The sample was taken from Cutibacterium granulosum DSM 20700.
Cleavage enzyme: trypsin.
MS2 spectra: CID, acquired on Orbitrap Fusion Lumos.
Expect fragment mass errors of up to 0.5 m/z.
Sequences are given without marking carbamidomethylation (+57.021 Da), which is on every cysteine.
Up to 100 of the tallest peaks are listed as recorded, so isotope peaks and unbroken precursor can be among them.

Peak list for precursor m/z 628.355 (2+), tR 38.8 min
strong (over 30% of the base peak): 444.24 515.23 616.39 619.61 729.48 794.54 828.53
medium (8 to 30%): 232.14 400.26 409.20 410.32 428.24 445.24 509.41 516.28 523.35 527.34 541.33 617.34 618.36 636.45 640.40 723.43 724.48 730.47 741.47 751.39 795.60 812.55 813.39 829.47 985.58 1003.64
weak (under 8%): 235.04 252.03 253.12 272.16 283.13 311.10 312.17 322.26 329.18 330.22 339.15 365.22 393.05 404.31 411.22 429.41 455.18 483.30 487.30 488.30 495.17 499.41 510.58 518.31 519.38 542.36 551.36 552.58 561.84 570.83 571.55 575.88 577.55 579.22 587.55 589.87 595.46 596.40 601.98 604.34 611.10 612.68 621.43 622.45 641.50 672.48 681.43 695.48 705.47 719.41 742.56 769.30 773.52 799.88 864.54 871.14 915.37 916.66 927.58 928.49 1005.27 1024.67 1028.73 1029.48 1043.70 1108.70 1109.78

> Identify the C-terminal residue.
It is arginine (R).

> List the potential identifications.
VGATVVLTAPDGR, near certain, 99%

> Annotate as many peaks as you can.
y2 232.14, y4 444.24, y5 515.23, y6 616.39, y7 729.48, y8 828.53, y9 927.58, b5 428.24, b6 527.34, b7 640.40, b8 741.47, b9 812.55, b11 1024.67, b4-H2O 311.10, b5-H2O 410.32, b6-H2O 509.41, b7-H2O 622.45, b8-H2O 723.43, b9-H2O 794.54, a5 400.26, precursor-H2O++ 619.61, b5-H2O isotope 411.22, b5 isotope 429.41, y4 isotope 445.24, b6-H2O isotope 510.58, y5 isotope 516.28, y6 isotope 617.34, b7 isotope 641.50, b8-H2O isotope 724.48, y7 isotope 730.47, b8 isotope 742.56, b9-H2O isotope 795.60, b9 isotope 813.39, y8 isotope 829.47, y9 isotope 928.49

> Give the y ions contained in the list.
y2, y4, y5, y6, y7, y8 and y9.

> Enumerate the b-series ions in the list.
b5, b6, b7, b8, b9 and b11.

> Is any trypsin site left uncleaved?
No.

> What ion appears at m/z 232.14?
At m/z 232.14: y2, corresponding to the last 2 residues (GR), charge 1+.